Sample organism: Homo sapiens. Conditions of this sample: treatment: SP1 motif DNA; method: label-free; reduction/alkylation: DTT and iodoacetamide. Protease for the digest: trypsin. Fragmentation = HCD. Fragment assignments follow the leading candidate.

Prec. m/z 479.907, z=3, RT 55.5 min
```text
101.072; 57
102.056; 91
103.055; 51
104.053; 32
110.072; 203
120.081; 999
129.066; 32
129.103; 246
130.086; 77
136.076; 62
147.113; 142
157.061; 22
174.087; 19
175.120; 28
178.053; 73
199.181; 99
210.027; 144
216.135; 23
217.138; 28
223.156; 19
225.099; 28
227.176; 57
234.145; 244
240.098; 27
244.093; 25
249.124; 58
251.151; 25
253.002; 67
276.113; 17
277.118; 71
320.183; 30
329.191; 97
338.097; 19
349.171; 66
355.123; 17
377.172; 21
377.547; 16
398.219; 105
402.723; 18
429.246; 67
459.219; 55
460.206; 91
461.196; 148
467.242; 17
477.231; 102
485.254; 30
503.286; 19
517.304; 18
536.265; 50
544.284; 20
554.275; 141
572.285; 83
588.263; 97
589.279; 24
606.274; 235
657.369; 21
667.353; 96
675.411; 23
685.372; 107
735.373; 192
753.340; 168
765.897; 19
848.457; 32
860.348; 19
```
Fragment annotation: y1 147.11 | y2 234.15 | y3 349.17 | y4 477.23 | y5 606.27 | y6 753.34 | y6 2+ 377.17 | y10 2+ 589.28 | b3 398.22 | b4 485.25 | b5 572.29 | b6 685.37 | y1-H2O 129.10 | y1-NH3 130.09 | y2-H2O 216.14 | y4-H2O 459.22 | y4-NH3 460.21 | y5-H2O 588.26 | b4-H2O 467.24 | b5-H2O 554.28 | b6-H2O 667.35 | b9-H2O 2+ 536.27 | a6 657.37 | internal-LH-CO 223.16 | internal-HS 225.10 | internal-QD 244.09 | internal-FE-CO 249.12 | internal-LH 251.15 | internal-FE 277.12 | immonium Q 101.07 | immonium E 102.06 | immonium H 110.07 | immonium F 120.08
Ranking:
* FLHSSIFEQDSK (confidence 0.99)
Formula: C65H96N16O21 | Matched intensity: 72% | Bond coverage: 10 of 11 | Organism: Homo sapiens | Measured neutral mass: 1436.699 Da | Stretches of unproven order: F1-L2